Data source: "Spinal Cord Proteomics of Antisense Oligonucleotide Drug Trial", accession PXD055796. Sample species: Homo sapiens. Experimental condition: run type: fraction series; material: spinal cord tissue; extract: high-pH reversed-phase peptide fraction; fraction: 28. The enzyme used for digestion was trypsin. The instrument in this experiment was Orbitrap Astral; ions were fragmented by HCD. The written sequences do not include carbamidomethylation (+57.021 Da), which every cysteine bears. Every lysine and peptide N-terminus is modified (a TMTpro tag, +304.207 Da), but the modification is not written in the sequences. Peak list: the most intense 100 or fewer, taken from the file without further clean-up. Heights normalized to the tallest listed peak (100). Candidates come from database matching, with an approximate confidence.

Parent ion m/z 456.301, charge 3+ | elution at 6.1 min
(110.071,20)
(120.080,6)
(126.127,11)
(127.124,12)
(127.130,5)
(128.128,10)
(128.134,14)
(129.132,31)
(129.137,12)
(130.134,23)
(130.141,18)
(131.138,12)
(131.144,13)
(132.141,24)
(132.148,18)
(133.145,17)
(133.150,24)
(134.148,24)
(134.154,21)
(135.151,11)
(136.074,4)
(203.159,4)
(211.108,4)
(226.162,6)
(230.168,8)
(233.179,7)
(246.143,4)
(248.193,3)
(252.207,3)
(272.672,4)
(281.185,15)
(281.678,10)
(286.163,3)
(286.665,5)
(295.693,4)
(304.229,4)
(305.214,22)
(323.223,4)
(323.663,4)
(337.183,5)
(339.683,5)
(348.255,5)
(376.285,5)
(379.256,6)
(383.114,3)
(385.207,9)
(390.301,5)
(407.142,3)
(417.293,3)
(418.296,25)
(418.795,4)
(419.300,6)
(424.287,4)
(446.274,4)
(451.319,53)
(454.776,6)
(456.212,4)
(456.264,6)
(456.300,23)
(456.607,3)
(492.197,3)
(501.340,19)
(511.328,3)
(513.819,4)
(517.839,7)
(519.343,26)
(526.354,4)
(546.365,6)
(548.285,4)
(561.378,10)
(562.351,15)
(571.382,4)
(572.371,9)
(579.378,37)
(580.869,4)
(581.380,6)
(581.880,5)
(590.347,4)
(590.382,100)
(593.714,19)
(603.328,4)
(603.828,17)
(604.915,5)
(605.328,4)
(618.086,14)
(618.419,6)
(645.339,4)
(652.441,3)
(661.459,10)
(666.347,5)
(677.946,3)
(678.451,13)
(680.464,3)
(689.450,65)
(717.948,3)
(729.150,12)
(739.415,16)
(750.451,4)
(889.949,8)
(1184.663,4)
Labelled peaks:
ion	m/z
y(1) +K	451.32
y(1) 2+	226.16
y(2) +Q	579.38
y(3) +V	678.45
b(1) +L	418.30
b(2) +T	519.34
b(3) +A	590.38
b(4) +V	689.45
y(2)-NH3	562.35
y(2)-NH3 2+	281.68
b(2)-H2O	501.34
b(3)-H2O	572.37
a(1)	390.30
a(4)	661.46
prec 3+	456.30
whole tag	305.21
reporter ion	126.13
reporter ion	127.12
reporter ion	127.13
reporter ion	128.13
reporter ion	128.13
reporter ion	129.13
reporter ion	129.14
reporter ion	130.13
reporter ion	130.14
reporter ion	131.14
reporter ion	131.14
reporter ion	132.14
reporter ion	132.15
reporter ion	133.15
reporter ion	133.15
reporter ion	134.15
reporter ion	134.15
reporter ion	135.15
b(1) iso1	419.30
Best match: LTAVVQK
Confidence: firm, 99%
PTMs: only the fixed ones
Calculated monoisotopic mass: 1365.8841 Da
Intensity explained: 66%
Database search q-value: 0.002
Protein match: Small ribosomal subunit protein uS3 (RPS3, P23396)
Taxon: Homo sapiens
Peptide ends: one end was not made by the enzyme
Order not shown by the fragments: none